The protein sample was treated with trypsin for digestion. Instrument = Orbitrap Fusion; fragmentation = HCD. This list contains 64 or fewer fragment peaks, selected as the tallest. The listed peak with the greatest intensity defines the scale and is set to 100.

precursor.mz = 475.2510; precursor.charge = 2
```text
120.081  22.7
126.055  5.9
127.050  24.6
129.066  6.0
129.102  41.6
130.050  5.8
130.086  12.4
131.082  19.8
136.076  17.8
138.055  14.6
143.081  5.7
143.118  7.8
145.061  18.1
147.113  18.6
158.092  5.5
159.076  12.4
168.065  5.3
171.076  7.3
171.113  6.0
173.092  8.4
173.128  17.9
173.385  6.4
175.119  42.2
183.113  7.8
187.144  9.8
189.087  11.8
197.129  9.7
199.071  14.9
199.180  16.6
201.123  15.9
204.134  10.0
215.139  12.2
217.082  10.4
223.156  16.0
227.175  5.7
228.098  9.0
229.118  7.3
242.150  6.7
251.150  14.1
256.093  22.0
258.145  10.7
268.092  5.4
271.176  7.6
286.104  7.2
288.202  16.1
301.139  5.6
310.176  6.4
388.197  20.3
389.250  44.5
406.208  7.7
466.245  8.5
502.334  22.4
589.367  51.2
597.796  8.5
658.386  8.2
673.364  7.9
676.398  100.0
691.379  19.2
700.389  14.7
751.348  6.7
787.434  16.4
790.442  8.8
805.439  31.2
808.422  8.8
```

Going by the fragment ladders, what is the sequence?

For precursor m/z 475.2510 and charge 2+: neutral mass 948.487 Da.

Reading the y ions from the C-terminus, with water plus a proton (19.018) as the start:
y1 175.119: +156.101 = R
y2 288.202: +113.083 = L/I
y3 389.250: +101.048 = T
y4 502.334: +113.084 = L/I
y5 589.367: +87.033 = S
y6 676.398: +87.031 = S
y7 805.439: +129.041 = E
From the last y ion up to MH+: 144.06 = perhaps G + S (order unknown)

Reading, N- to C-terminus: <gap 144.06>ESSLTLR (unresolved stretches are given as masses). Any L could be I.

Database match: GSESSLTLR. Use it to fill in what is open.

The gap of 144.06 is GS, calculated 144.053.
Calculated mass 948.488 Da; observed 948.487 Da.

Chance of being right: 99%
Peak annotations:
b2-H2O: 127.050
b2: 145.061
y1-NH3: 158.092
int. SL-CO: 173.128
y1: 175.119
int. SL-H2O: 183.113
int. LT-CO: 187.144
int. SE-CO: 189.087
int. LT-H2O: 197.129
int. SE-H2O: 199.071
int. SL: 201.123
int. LT: 215.139
int. SE: 217.082
b3-H2O: 256.093
y2-NH3: 271.176
y2: 288.202
y3: 389.250
p-H2O²⁺: 466.245
y4: 502.334
y5: 589.367
y6-H2O: 658.386
y6: 676.398
y7-H2O: 787.434
y7: 805.439